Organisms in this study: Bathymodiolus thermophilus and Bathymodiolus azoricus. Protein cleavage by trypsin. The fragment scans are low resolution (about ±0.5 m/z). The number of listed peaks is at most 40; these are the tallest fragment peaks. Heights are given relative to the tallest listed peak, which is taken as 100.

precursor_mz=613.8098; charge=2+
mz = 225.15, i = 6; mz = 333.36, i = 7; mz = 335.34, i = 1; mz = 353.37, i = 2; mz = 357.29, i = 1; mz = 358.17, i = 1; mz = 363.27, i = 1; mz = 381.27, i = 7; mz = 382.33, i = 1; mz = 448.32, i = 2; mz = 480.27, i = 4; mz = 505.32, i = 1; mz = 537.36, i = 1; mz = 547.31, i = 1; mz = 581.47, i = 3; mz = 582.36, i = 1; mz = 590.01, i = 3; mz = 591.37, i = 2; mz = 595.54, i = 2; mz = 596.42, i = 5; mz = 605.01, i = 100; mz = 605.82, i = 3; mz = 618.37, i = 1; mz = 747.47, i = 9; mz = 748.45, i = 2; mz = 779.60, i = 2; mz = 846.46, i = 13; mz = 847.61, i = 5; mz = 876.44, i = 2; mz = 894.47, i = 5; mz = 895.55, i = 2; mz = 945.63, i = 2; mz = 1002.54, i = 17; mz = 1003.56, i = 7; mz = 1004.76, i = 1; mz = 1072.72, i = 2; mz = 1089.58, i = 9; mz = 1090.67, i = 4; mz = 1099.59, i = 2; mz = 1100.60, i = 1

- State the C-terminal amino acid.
  Arginine, written R.

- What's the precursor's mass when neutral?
  The m/z less the proton mass (1.00728), all multiplied by 2, is 1225.605 Da.

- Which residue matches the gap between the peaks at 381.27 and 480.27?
  The distance between the peaks is 99.00, which fits the residue mass of valine (V), 99.07.

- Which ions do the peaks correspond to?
  333.36 y3; 547.31 y5; 747.47 y7; 846.46 y8; 1002.54 y10; 1089.58 y11; 225.15 b2; 381.27 b4; 480.27 b5; 894.47 b9; 591.37 b6-18; 581.47 a6; 605.01 prec-18^2; 382.33 b4+i; 748.45 y7+i; 847.61 y8+i; 895.55 b9+i; 1003.56 y10+i; 1090.67 y11+i

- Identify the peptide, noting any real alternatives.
  1. HSGVVEAVDASR - 99%